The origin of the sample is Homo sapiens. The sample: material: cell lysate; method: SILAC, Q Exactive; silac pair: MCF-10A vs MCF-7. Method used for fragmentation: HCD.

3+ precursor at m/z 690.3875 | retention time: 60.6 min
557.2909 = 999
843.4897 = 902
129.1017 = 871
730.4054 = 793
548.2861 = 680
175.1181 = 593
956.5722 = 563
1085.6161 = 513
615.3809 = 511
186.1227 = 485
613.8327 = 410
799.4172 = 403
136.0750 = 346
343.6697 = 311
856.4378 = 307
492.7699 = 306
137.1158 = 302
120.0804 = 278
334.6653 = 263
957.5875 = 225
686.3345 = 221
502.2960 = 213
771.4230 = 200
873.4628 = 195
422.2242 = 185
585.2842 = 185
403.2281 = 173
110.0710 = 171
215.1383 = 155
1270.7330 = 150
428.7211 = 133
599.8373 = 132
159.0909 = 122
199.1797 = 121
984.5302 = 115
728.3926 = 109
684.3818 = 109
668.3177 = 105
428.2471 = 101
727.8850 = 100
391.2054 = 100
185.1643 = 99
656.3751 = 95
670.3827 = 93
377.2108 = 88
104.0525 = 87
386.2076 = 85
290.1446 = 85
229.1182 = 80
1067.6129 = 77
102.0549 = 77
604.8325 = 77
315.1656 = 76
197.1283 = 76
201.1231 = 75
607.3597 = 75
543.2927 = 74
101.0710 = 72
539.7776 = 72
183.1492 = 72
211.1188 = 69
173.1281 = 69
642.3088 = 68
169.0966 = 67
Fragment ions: 175.1181 = y1, 290.1446 = y2, 403.2281 = y3, 502.2960 = y4, 615.3809 = y5, 730.4054 = y6, 843.4897 = y7, 956.5722 = y8, 1085.6161 = y9, 607.3597 = y10 2+, 1270.7330 = y11, 422.2242 = b4, 585.2842 = b5, 686.3345 = b6, 343.6697 = b6 2+, 799.4172 = b7, 856.4378 = b8, 428.7211 = b8 2+, 984.5302 = b9, 492.7699 = b9 2+, 557.2909 = b10 2+, 613.8327 = b11 2+, 727.8850 = b13 2+, 1067.6129 = y9-H2O, 211.1188 = b2-NH3, 668.3177 = b6-H2O, 334.6653 = b6-H2O 2+, 391.2054 = b7-H2O 2+, 548.2861 = b10-H2O 2+, 604.8325 = b11-H2O 2+, 771.4230 = a7, 684.3818 = parent-H2O 3+, 186.1227 = internal GK, 197.1283 = internal TI-H2O, 201.1231 = internal ID-CO, 215.1383 = internal TI, 229.1182 = internal ID, 315.1656 = internal GKE, 428.2471 = internal IGKE, 102.0549 = immonium E, 110.0710 = immonium H, 136.0750 = immonium Y, 728.3926 = b13 2+ isotope
Candidate: ARGHYTIGKEIIDLVLDR
Conf.: 99%
Mods: none; Molecular formula: C92H153N27O27; Calculated monoisotopic mass: 2068.1429 Da; Error: -1.1 ppm; Cleavages seen: 14 of 17; Residues whose order the peaks leave open: A1-H4